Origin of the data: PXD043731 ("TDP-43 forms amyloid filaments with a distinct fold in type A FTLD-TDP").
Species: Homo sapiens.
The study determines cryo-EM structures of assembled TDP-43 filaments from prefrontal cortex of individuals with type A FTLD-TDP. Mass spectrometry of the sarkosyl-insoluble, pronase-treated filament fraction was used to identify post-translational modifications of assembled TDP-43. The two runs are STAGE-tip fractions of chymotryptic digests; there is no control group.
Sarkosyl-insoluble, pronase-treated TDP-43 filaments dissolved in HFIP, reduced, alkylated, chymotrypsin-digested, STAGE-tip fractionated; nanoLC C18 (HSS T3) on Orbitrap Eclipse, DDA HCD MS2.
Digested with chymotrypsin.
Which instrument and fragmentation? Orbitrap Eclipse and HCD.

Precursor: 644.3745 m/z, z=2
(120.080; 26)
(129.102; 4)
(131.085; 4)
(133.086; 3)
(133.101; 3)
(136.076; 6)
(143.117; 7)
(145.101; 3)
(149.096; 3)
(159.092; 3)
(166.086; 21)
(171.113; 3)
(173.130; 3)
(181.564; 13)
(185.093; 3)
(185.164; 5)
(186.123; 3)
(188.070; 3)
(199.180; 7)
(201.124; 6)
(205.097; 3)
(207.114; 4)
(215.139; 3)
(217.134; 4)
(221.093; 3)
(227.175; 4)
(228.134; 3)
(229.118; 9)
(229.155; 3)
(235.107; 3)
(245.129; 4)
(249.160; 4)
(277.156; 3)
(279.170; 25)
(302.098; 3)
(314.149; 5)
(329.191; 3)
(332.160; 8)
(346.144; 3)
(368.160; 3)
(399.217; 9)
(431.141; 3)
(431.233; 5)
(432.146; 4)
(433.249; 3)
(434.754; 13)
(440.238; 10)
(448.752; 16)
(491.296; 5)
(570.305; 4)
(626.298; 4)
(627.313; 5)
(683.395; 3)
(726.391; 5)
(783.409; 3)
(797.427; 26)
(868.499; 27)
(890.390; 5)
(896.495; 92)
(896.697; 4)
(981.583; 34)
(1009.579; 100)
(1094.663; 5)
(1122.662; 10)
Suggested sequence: GLQDRLNVIIF 98%
Chemical formula: C59H98N16O16
Calculated mass: 1286.7347 Da
Intensity explained: 69%
Bonds covered: 6 of 10
Organism: Homo sapiens
Precursor neutral mass: 1286.734 Da
Termini: one end was not made by the enzyme
Stretches of unproven order: G1-L2, Q3-R5, L6-N7
Annotated peaks: {"Imm-F": 120.08, "a2": 143.12, "y1": 166.09, "b2": 171.11, "int II-CO": 199.18, "int II": 227.18, "int LN": 228.13, "y2": 279.17, "b7²⁺": 399.22, "b8-NH3²⁺": 440.24, "b8²⁺": 448.75, "b5": 570.31, "b7": 797.43, "a8": 868.50, "b8": 896.50, "a9": 981.58, "b9": 1009.58, "a10": 1094.66, "b10": 1122.66}